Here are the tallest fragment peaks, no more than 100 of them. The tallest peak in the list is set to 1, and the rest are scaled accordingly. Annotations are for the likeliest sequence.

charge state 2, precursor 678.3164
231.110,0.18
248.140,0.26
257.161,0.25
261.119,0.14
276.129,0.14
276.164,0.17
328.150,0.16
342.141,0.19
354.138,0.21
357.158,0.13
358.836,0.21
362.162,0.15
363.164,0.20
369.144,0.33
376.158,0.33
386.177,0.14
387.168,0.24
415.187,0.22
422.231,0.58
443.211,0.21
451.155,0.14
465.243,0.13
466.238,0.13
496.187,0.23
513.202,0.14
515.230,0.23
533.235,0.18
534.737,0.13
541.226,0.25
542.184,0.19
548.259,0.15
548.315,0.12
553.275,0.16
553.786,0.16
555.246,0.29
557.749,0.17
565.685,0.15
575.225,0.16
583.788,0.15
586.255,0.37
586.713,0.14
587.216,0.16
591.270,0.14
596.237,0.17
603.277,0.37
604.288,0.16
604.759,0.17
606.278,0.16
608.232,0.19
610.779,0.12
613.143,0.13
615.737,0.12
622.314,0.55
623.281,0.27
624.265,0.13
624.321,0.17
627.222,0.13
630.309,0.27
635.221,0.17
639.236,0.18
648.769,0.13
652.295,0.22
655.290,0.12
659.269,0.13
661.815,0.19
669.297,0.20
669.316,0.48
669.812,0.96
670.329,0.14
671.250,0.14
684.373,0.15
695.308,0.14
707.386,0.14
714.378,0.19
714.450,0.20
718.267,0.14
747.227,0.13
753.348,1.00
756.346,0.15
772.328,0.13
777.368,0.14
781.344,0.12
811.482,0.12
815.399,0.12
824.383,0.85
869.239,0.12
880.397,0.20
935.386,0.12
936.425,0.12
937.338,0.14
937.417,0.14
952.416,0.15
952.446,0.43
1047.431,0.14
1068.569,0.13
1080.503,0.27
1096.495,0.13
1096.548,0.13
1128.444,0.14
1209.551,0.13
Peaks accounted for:
422.23 → y(3)
622.31 → y(5)
753.35 → y(6)
824.38 → y(7)
952.45 → y(8)
1080.50 → y(9)
276.13 → b(2)
603.28 → b(5)
1209.55 → y(10)-H2O
386.18 → b(3)-H2O
387.17 → b(3)-NH3
515.23 → b(4)-NH3
586.26 → b(5)-NH3
248.14 → a(2)
669.32 → p-H2O 2+
669.81 → p-NH3 2+
First choice: QFQQAMAEFQK
Confidence: 0.99
Mods: none
Mass error: -11.6 ppm
Matched intensity: 34%
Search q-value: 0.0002
Measured neutral mass: 1354.618 Da

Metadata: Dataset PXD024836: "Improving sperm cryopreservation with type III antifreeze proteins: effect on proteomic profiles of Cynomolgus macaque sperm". Washed sperm were sonicated in lysis buffer, and protein was quantified by BCA and digested with trypsin. Peptides were separated on a 25 cm C18 column with a nanoElute UHPLC and analysed label-free on a timsTOF Pro in PASEF mode. Protease: trypsin. MS instrument: timsTOF Pro.